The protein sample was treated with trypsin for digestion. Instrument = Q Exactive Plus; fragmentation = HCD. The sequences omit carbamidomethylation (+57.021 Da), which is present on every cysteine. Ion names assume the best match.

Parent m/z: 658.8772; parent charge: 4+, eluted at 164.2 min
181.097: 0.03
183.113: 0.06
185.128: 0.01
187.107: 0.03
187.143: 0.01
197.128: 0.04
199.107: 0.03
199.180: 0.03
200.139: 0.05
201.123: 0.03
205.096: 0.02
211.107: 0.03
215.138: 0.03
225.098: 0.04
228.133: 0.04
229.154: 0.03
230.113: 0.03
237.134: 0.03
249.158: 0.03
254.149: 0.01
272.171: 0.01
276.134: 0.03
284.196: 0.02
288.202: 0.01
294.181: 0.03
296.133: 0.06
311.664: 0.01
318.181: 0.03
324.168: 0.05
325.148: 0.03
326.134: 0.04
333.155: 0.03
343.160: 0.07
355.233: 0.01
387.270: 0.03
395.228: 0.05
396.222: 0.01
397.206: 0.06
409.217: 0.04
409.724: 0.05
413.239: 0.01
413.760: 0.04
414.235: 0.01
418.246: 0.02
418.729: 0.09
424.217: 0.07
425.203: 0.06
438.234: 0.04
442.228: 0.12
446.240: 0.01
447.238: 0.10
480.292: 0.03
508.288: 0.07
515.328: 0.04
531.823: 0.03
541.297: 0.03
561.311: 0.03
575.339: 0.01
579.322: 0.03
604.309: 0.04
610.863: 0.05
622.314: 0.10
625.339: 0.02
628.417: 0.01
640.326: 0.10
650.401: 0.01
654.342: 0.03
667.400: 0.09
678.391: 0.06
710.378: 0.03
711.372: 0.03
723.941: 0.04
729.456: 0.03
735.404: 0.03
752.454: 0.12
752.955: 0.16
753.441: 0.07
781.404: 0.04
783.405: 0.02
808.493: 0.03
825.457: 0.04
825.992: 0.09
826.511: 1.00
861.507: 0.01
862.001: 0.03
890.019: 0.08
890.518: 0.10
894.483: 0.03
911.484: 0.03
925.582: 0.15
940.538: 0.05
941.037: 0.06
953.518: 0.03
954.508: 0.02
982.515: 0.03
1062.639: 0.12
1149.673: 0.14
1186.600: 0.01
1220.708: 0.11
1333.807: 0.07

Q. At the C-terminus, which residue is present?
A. Arginine, i.e. R.

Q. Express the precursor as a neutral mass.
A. Take the m/z, subtract 1.00728, multiply what remains by 4, and you get 2631.480 Da.

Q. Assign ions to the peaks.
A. 288.202 is y2 +LR, 387.270 is y3 +V, 515.328 is y4 +Q, 628.417 is y5 +L, 729.456 is y6 +T, 826.511 is y7 +P, 413.760 is y7(2+), 925.582 is y8 +V, 1062.639 is y9 +H, 531.823 is y9(2+), 1149.673 is y10 +S, 575.339 is y10(2+), 1220.708 is y11 +A, 610.863 is y11(2+), 667.400 is y12(2+) +L, 723.941 is y13(2+) +I, 752.454 is y14(2+) +G, 825.992 is y15(2+) +F, 861.507 is y16(2+) +A, 890.019 is y17(2+) +G, 940.538 is y18(2+) +T, 228.133 is b2 +QV, 343.160 is b3 +D, 442.228 is b4 +V, 640.326 is b6 +PT, 911.484 is b9 +LTG, 982.515 is b10 +A, 1186.600 is b12 +FG, 211.107 is b2-NH3, 325.148 is b3-H2O, 326.134 is b3-NH3, 424.217 is b4-H2O, 425.203 is b4-NH3, 622.314 is b6-H2O, 735.404 is b7-H2O, 200.139 is a2, 414.235 is a4, 181.097 is internal-PT-H2O, 185.128 is internal-LA, 187.143 is internal-TL-CO, 197.128 is internal-VP, 199.107 is internal-PT, 205.096 is internal-FG, 215.138 is internal-TL, 225.098 is internal-SH, 230.113 is internal-TGA, 237.134 is internal-HV, 276.134 is internal-GAF, 284.196 is internal-GIL, 296.133 is internal-ASH, 318.181 is internal-FGI, 324.168 is internal-SHV, 333.155 is internal-GAFG, 355.233 is internal-GILA, 409.217 is internal-LASH, 413.239 is internal-PTLT, 541.297 is internal-PTLTGA, 752.955 is y14(2+) iso1, 862.001 is y16(2+) iso1, 890.518 is y17(2+) iso1, 941.037 is y18(2+) iso1

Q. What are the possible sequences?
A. QVDVPTLTGAFGILASHVPTLQVLR
ID confidence: 0.99

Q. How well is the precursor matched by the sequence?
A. The mass error is +1.8 ppm, as the calculated m/z is 658.8760.

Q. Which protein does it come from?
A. ATP synthase F(1) complex subunit delta, mitochondrial (Atp5f1d, Q9D3D9), residues 57 to 81.

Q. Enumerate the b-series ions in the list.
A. b2, b3, b4, b6, b9, b10 and b12.

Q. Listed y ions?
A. y2, y3, y4, y5, y6, y7, y8, y9, y10, y11, y12, y13, y14, y15, y16, y17 and y18.